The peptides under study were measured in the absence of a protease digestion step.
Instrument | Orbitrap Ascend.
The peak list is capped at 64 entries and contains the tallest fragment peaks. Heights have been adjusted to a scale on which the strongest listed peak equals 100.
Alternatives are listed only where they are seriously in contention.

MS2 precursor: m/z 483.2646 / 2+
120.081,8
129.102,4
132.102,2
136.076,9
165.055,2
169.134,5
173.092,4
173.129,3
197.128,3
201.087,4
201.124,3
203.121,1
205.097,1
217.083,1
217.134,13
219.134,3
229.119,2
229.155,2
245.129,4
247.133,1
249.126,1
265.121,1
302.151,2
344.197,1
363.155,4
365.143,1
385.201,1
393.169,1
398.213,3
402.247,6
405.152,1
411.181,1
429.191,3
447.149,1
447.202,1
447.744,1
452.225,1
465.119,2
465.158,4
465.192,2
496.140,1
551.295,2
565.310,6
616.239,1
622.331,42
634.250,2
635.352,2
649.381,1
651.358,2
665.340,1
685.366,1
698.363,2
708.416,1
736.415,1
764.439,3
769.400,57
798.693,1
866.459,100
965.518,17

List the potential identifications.
VPFGYGVRA, firm, 99%

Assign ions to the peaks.
402.25: y4, 565.31: y5, 622.33: y6, 769.40: y7, 385.20: y7++, 866.46: y8, 197.13: b2, 344.20: b3, 169.13: a2, 965.52: p, 205.10: int(FG), 217.13: int(PF-CO), 245.13: int(PF), 302.15: int(PFG), 120.08: immonium F, 136.08: immonium Y